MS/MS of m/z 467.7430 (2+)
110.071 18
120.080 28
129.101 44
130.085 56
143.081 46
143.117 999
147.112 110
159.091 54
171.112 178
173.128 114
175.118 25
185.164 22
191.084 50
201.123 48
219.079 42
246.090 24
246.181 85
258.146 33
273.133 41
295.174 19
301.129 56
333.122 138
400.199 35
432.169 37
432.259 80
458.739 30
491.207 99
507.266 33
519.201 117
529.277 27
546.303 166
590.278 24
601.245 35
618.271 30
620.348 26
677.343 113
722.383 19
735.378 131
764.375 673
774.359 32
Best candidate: GLSMNWVK
Probability: 99%
Also possible: none
Chemical formula: C42H67N11O11S
Monoisotopic mass: 933.4742 Da
Precursor error: -3.0 ppm
Intensity explained: 85%
Protein match: Mitochondrial coenzyme A transporter SLC25A42 (SLC25A42, Q86VD7)
Location: 287-294
Peak labels: 147.112 (y1), 246.181 (y2), 432.259 (y3), 546.303 (y4), 677.343 (y5), 764.375 (y6), 171.112 (b2), 258.146 (b3), 129.101 (y1-H2O), 130.085 (y1-NH3), 529.277 (y4-NH3), 143.117 (a2), 458.739 (prec-H2O++), 173.128 (LS-CO internal), 191.084 (SM-CO internal), 201.123 (LS internal), 219.079 (SM internal), 246.090 (MN internal), 273.133 (NW-CO internal), 301.129 (NW internal), 333.122 (SMN internal), 400.199 (NWV internal), 432.169 (MNW internal), 519.201 (SMNW internal), 159.091 (Imm-W)

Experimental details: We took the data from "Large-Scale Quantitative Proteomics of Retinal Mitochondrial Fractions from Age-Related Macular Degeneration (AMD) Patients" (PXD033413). The biological material was derived from Homo sapiens. Experimental condition: material: retinal pigment epithelium, organelle-enriched fraction; clinical group: no AMD (Minnesota Grading System stage 1). Proteolysis: trypsin. MS used: Orbitrap Fusion Lumos.